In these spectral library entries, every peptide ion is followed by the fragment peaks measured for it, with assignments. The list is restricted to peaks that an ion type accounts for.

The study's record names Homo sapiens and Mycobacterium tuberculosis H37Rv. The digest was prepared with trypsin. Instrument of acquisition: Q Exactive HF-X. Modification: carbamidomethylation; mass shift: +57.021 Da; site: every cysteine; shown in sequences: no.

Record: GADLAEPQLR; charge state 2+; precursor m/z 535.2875
101.071(31) <a2>,102.055(11) <imm. E>,129.066(31) <b2>,175.119(41) <y1>,185.129(9) <LA internal>,
201.124(27) <DL-CO internal>,229.118(17) <DL internal>,244.093(49) <b3>,513.315(100) <y4>,642.355(35) <y5>,
713.396(83) <y6>,826.471(14) <y7>,941.501(13) <y8>
Confidence: 99%